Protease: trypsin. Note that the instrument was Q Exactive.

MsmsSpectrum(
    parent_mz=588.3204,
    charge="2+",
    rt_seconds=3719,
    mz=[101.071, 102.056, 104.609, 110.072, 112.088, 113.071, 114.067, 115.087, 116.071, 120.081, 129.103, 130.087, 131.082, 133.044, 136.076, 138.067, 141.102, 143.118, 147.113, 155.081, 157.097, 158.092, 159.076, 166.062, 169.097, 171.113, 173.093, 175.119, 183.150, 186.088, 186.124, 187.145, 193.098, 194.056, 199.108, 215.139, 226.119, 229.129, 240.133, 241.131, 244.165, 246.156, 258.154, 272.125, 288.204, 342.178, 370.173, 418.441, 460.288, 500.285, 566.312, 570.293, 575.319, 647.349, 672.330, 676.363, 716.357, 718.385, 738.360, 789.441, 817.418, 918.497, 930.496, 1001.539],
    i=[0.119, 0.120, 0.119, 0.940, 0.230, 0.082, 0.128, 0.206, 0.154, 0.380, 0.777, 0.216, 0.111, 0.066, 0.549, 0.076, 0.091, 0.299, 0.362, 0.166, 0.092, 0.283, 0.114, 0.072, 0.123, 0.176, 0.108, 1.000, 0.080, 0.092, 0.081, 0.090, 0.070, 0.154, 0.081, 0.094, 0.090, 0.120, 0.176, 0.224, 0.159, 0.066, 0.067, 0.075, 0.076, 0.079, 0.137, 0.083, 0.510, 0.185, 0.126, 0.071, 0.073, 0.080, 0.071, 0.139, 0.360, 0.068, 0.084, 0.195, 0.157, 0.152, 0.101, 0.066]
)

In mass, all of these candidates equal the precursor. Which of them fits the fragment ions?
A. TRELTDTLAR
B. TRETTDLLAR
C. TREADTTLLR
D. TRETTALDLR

A, that is, TRELTDTLAR.

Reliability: near certain
Marked peaks:
- 175.119: y1
- 460.288: y4
- 716.357: b6
- 158.092: y1-17
- 112.088: immonium R-17
- 241.131: b2-17
- 789.441: y7
- 500.285: b4
- 817.418: b7
- 918.497: y8
- 676.363: y6
- 370.173: b3-17
- 229.129: y2-17
- 102.056: immonium E
- 930.496: b8
- 575.319: y5
- 258.154: b2
- 246.156: y2
- 1001.539: b9